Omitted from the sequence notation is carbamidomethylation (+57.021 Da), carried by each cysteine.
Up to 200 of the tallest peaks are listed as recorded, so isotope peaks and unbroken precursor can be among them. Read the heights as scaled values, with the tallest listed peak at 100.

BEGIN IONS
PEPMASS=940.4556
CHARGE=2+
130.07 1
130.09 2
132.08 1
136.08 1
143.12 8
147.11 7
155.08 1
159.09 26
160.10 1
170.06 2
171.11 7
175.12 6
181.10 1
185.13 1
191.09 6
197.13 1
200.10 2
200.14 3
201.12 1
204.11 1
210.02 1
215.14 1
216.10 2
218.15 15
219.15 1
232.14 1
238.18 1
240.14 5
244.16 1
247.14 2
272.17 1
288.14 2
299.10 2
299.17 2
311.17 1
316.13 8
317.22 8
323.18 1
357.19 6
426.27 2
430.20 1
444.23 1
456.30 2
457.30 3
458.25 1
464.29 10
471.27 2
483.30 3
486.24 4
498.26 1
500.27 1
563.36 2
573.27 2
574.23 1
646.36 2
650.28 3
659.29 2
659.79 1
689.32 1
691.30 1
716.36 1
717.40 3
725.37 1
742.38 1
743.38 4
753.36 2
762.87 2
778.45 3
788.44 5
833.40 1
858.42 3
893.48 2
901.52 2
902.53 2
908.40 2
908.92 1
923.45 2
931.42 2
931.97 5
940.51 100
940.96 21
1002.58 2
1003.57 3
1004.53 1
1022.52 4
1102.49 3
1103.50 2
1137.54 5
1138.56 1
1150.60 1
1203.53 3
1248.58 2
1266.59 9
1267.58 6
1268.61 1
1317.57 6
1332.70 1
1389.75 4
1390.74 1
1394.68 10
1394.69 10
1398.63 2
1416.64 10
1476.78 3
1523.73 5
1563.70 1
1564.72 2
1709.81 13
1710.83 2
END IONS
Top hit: AVWEKEDEDTNVFVAK
How sure: 99%
Alternatives: none
Precursor mass error: -1.8 ppm; Share of listed intensity explained: 46%; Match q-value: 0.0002; Source protein: Inner membrane protein YhjD (yhjD, A0ABY3Z0B7); Location: 124-139; Taxon: Streptomyces rimosus; Observed mass: 1878.897 Da; Residues whose order the peaks leave open: A1-V2
Peak annotations: y1 = 147.11 | y2 = 218.15 | y3 = 317.22 | y4 = 464.29 | y5 = 563.36 | y7 = 778.45 | y8 = 893.48 | y9 = 1022.52 | y10 = 1137.54 | y11 = 1266.59 | y12 = 1394.68 | y13 = 1523.73 | y14 = 1709.81 | b2 = 171.11 | b3 = 357.19 | b4 = 486.24 | b6 = 743.38 | b7 = 858.42 | b9 = 1102.49 | b10 = 1203.53 | b11 = 1317.57 | b11^2+ = 659.29 | b12 = 1416.64 | b13 = 1563.70 | y1-NH3 = 130.09 | y2-H2O = 200.14 | y2-NH3 = 201.12 | y11-H2O = 1248.58 | y12-NH3^2+ = 689.32 | y13-H2O^2+ = 753.36 | b6-H2O = 725.37 | b11-H2O^2+ = 650.28 | b12-H2O = 1398.63 | a2 = 143.12 | int. TN = 216.10 | int. VF-CO = 219.15 | int. VF = 247.14 | int. WE-CO = 288.14 | int. WE = 316.13 | int. DTNV = 430.20 | int. WEK = 444.23 | int. WEKE = 573.27 | Imm-W = 159.09 | Imm-W 13C = 160.10 | y14 13C = 1710.83

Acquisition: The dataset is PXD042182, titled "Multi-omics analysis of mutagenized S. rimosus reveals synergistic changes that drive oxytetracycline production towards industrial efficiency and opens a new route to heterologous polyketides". The specimen is from Streptomyces rimosus subsp. rimosus. Proteins were cut into peptides with trypsin. The spectra were recorded on Q Exactive HF. Multiply charged fragments may be listed at their singly charged m/z, since the data were charge-deconvoluted.